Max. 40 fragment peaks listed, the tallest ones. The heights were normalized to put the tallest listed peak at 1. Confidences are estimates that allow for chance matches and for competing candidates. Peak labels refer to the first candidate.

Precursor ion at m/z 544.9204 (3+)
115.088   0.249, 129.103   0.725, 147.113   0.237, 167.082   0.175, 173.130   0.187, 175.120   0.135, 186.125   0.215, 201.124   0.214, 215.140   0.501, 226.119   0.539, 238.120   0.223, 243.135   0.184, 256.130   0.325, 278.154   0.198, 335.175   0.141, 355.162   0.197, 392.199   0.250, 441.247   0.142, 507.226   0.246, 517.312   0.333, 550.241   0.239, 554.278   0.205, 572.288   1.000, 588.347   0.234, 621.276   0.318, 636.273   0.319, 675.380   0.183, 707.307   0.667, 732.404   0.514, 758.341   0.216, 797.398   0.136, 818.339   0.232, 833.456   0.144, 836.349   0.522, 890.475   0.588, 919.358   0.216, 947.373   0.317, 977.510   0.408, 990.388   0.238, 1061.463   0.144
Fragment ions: 147.113 (y1), 278.154 (y2), 392.199 (y3), 507.226 (y4), 636.273 (y5), 707.307 (y6), 836.349 (y7), 1061.463 (y9), 572.288 (b6), 335.175 (b7++), 797.398 (b8), 621.276 (b12++), 129.103 (y1-H2O), 818.339 (y7-H2O), 947.373 (y8-NH3), 554.278 (b6-H2O), 186.125 (internal GK), 226.119 (internal PQ), 238.120 (internal PSA-H2O), 256.130 (internal PSA), 355.162 (internal PQE)
Best hit: MGKPSAPQEAEDNMK (99%)
Mods: none
Chemical formula: C66H109N19O25S2
Theoretical neutral mass: 1631.7283 Da
Precursor mass error: +6.7 ppm
Cleavages seen: 9 of 14
Protein: LEM domain-containing protein 2 (LEMD2, Q8NC56)
Protein positions: 233-247
Organism: Homo sapiens
Measured neutral mass: 1631.739 Da
Order not fixed by the main ion series: M1-A6

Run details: Taxon: Homo sapiens. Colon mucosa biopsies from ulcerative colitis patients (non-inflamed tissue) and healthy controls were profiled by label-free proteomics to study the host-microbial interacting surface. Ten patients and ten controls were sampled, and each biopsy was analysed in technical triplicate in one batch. Conditions of this sample: material: colon mucosa biopsy (sigmoid); clinical group: healthy control; method: nanoLC C18, Q Exactive Plus, positive DDA, label-free. Enzymatic digestion was performed using trypsin. Ion dissociation was performed by HCD.